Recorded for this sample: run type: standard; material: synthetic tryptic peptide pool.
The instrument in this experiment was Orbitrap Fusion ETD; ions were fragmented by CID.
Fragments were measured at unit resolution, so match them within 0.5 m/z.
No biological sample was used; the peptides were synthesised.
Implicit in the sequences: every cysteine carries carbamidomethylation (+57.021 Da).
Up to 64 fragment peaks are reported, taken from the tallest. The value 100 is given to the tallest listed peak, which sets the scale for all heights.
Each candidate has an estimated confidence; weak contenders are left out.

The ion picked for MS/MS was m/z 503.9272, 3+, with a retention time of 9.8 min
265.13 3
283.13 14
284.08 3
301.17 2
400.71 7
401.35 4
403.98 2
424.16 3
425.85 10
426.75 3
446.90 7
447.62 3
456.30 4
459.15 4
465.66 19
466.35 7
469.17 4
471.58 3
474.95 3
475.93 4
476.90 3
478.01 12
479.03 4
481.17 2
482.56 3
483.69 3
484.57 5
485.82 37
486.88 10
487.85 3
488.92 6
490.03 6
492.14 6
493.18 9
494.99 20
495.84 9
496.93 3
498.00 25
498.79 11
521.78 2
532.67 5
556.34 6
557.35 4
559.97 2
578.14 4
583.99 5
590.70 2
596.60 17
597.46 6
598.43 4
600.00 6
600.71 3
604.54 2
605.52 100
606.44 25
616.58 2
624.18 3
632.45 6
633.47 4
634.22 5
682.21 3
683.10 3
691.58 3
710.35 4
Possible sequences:
* DGKPGTPGPAGEKGNK (99%)
Modifications: none
Chemical formula: C63H104N20O23
Monoisotopic mass: 1508.7583 Da
Matched intensity: 38%
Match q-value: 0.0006
Measured neutral mass: 1508.760 Da
Matched peaks: [(605.52, "y13²⁺"), (498.00, "parent-H2O³⁺"), (465.66, "y15³⁺"), (596.60, "b13²⁺ or y13-H2O²⁺"), (283.13, "b3-H2O"), (478.01, "y10²⁺"), (556.34, "b6"), (710.35, "b8")]